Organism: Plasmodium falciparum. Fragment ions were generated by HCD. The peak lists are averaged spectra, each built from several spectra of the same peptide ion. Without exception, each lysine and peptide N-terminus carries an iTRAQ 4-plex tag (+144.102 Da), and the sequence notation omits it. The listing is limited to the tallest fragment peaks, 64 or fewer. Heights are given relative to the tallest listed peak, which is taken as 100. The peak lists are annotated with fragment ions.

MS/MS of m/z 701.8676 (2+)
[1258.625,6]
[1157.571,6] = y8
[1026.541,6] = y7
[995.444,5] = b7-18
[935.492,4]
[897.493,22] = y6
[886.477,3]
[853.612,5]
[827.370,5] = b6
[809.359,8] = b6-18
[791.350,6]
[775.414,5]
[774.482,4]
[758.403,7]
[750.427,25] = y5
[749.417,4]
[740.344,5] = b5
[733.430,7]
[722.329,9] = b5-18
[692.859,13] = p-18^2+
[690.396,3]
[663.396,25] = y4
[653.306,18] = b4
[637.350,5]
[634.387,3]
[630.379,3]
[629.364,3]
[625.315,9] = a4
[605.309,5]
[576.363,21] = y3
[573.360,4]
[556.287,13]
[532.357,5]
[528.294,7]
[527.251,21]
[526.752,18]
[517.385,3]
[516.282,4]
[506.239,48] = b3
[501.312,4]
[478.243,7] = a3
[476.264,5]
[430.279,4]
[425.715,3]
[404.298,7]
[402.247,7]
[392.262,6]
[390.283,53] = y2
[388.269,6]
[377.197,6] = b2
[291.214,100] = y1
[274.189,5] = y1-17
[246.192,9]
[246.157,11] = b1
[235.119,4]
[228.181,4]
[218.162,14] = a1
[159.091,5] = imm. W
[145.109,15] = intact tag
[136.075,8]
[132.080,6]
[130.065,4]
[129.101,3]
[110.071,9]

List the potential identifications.
TMEFSSWVK, probability 99%

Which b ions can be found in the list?
b1, b2, b3, b4, b5 and b6.

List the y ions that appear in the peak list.
y1, y2, y3, y4, y5, y6, y7 and y8.